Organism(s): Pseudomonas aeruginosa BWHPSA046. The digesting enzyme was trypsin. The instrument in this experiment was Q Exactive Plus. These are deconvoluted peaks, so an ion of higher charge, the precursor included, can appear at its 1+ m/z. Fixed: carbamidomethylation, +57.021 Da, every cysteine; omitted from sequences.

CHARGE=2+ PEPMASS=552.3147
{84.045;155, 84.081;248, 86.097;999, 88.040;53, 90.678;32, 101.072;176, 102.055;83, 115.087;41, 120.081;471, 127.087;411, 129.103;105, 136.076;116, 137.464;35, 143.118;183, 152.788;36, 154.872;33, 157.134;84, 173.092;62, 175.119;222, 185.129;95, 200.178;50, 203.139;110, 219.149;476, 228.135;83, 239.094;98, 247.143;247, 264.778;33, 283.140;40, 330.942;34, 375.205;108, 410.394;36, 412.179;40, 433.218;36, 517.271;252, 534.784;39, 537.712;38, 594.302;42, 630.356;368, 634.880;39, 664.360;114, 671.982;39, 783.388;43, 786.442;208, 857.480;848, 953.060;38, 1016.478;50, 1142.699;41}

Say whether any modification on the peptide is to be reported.
None.

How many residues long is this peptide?
Its length is 11 residues.

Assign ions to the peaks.
175.119 y1 +R; 517.271 y5; 630.356 y6 +L; 786.442 y8 +GV; 857.480 y9 +A; 247.143 b2 +FV; 375.205 b4 +AG; 219.149 a2; 228.135 internal VAG; 86.097 immonium L/I; 120.081 immonium F

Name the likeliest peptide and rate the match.
FVAGVLGPTSR
How sure: near certain, 99%

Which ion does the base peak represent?
The ion immonium L/I gives the peak at m/z 86.097; it corresponds to the immonium ion of leucine or isoleucine.

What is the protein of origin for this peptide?
Methionine synthase (metH, Q9I2Q2), residues 135 to 145.

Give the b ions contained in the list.
b2 and b4.

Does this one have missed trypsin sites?
No missed sites.